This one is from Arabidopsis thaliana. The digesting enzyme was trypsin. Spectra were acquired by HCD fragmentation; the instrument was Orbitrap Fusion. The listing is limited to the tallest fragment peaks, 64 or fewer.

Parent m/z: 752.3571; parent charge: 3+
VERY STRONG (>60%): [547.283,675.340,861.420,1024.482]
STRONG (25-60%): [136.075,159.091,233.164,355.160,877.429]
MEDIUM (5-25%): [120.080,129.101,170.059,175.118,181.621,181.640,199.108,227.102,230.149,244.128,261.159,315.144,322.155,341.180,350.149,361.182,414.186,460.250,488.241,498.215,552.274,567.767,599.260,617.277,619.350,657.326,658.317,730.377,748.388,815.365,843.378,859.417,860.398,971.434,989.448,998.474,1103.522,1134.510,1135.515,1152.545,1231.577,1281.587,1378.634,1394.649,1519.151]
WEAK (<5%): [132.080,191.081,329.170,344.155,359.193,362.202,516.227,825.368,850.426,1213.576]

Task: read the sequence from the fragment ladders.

Precursor: m/z 752.3571; charge: 3+; neutral mass: 2254.049 Da.

The y series goes from the C-terminus, and its starting value is water plus a proton (19.018):
y1 175.118: +156.100 = R
y ion 361.182: +186.064 = possibly W, or A + D, or E + G (order not shown)
y ion 460.250: +99.068 = V
y ion 547.283: +87.033 = S
y ion 675.340: +128.057 = Q
y ion 861.420: +186.080 = W
y ion 1024.482: +163.062 = Y
y ion 1152.545: +128.063 = Q
y ion 1281.587: +129.042 = E
y ion 1378.634: +97.047 = P
Gap from the last y ion to MH+: 876.42 = a stretch of undetermined residues

b ions, from the N-terminus, starting at a proton (1.007):
b2 261.159: +260.152 = possibly F + L/I (order not shown)
b3 362.202: +101.043 = T
b5 619.350: +257.148 = possibly E + K, or R + T (order not shown)
b6 748.388: +129.038 = E
b7 877.429: +129.041 = E
b9 1103.522: +226.093 = possibly E + P (order not shown)
b10 1231.577: +128.055 = Q
b11 1394.649: +163.072 = Y

These singly charged ions give only part of the sequence: [gap 260.152]T[gap 257.148]EEPEQYWQSV[gap 186.064]R.

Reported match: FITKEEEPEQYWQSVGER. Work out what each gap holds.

FI weighs 260.152, for the gap of 260.152.
KE weighs 257.138, for the gap of 257.148.
GE weighs 186.064, for the gap of 186.064.
The peptide's calculated mass is 2254.054 Da.

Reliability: 99%
Matched peaks: {"175.118": "y1 +R", "361.182": "y3 +GE", "460.250": "y4 +V", "547.283": "y5 +S", "675.340": "y6 +Q", "861.420": "y7 +W", "1024.482": "y8 +Y", "1152.545": "y9 +Q", "1281.587": "y10 +E", "1378.634": "y11 +P", "261.159": "b2 +FI", "362.202": "b3 +T", "619.350": "b5 +KE", "748.388": "b6 +E", "877.429": "b7 +E", "1103.522": "b9 +PE", "1231.577": "b10 +Q", "1394.649": "b11 +Y", "344.155": "y3-NH3", "657.326": "y6-H2O", "658.317": "y6-NH3", "329.170": "y6-H2O++", "1135.515": "y9-NH3", "567.767": "y9-H2O++", "989.448": "y16-NH3++", "730.377": "b6-H2O", "859.417": "b7-H2O", "860.398": "b7-NH3", "1213.576": "b10-H2O", "233.164": "a2", "199.108": "internal-EP-CO", "227.102": "internal-EP", "230.149": "internal-TK", "244.128": "internal-SVG", "315.144": "internal-WQ", "322.155": "internal-YW-CO", "341.180": "internal-TKE-H2O", "350.149": "internal-YW", "355.160": "internal-PEQ", "359.193": "internal-TKE", "516.227": "internal-KEEE", "120.080": "imm(F)", "136.075": "imm(Y)", "159.091": "imm(W)"}